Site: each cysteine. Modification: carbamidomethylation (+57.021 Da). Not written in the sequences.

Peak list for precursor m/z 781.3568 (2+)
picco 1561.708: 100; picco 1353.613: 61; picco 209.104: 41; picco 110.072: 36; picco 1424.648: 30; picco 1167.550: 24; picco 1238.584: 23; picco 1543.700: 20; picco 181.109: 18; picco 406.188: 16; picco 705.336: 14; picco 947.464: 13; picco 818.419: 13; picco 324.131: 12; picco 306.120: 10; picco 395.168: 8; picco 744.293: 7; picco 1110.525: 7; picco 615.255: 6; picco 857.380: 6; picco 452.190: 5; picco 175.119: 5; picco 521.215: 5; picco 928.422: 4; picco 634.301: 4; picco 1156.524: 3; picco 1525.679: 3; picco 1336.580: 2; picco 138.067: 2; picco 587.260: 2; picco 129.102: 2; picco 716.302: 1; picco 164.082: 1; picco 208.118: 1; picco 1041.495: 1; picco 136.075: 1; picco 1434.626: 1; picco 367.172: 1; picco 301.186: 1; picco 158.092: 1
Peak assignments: 1561.708 = precursor, 1353.613 = y12, 209.104 = b2, 110.072 = Imm-H, 1424.648 = y13, 1167.550 = y10, 1238.584 = y11, 181.109 = a2, 406.188 = y3, 705.336 = y6, 947.464 = y8, 818.419 = y7, 324.131 = b3, 306.120 = b3-H2O, 395.168 = b4, 744.293 = b7, 1110.525 = y9, 615.255 = b6, 857.380 = b8, 452.190 = b5, 175.119 = y1, 521.215 = y4, 928.422 = b9, 634.301 = y5, 1156.524 = b11, 1336.580 = y12-NH3, 587.260 = a6, 716.302 = a7, 1041.495 = b10, 136.075 = Imm-Y, 367.172 = a4, 158.092 = y1-NH3
Top candidate: HADAGYEIAIDCAR (very high, 99%)
Mods: only the fixed ones; Chemical formula: C65H100N20O23S; Matched intensity: 94%; Backbone bonds with an ion: 12 of 13; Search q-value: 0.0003; From protein: Urocanate hydratase (hutU, A0A7H8UK53); Location: 532-545; Species: Enterobacter cloacae; Neutral mass: 1560.699 Da

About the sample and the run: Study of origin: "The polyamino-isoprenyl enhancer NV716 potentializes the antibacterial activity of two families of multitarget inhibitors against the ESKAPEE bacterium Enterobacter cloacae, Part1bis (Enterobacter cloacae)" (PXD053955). Material from Enterobacter cloacae was analysed. Sample conditions: strain: ATCC 23355; material: cell lysate; extract: streptavidin enrichment of click-labelled proteins. The proteins had been digested by trypsin. The peptides were measured on Q Exactive Plus. Fragments with a clear isotope pattern were recalculated as singly charged ions.